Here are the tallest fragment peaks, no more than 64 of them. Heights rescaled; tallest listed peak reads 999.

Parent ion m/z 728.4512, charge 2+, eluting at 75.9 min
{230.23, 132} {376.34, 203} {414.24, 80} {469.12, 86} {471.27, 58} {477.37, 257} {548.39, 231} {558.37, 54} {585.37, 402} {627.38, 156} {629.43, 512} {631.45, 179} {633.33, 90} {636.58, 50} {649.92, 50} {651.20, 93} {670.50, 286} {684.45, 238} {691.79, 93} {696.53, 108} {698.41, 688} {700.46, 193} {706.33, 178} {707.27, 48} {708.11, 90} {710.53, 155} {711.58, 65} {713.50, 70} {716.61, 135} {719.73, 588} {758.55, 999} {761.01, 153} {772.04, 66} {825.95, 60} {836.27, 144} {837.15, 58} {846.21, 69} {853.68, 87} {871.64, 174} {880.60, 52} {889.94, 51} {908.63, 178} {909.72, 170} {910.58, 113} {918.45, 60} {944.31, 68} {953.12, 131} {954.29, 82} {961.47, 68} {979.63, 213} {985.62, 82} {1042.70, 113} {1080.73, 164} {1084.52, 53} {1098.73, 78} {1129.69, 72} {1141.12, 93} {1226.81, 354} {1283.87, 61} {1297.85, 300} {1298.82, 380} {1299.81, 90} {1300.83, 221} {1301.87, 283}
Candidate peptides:
1. [TMT6plex]-PSGNLPLATK[TMT6plex] (prob. 0.99)
Chemical formula: C60[13C]8H116N14[15N]2O18
Theoretical neutral mass: 1454.8863 Da
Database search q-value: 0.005
Protein match: NAD-dependent protein deacylase sirtuin-6 (SIRT6, Q8N6T7)
Species: Homo sapiens
Measured neutral mass: 1454.888 Da
Order taken from the database: P6-L7
Ions assigned:
376.34	y1
414.24	b2
471.27	b3
477.37	y2
548.39	y3
585.37	b4
670.50	a5
698.41	b5
719.73	parent-H2O(2+)
758.55	y5
853.68	y6-H2O
871.64	y6
880.60	a7
908.63	b7
961.47	b8-H2O
979.63	b8
985.62	y7
1042.70	y8
1080.73	b9
1129.69	y9

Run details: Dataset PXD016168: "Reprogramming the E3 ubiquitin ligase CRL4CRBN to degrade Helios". Species sampled: Homo sapiens. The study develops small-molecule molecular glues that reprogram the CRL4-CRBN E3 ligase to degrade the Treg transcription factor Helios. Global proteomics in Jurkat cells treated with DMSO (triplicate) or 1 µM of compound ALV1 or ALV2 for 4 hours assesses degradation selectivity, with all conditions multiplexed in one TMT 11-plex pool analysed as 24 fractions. Conditions of this sample: run type: fraction series; strain: Jurkat; material: cells; health: T-cell acute lymphoblastic leukemia cell line; time: 4 hours; tmt channels: vehicle (DMSO) x3, ALV1 1 µM, ALV2 1 µM; fraction: 10. Protease: trypsin. Spectra were recorded on Orbitrap Fusion Lumos using CID fragmentation. Fragment m/z values are accurate only to about 0.5.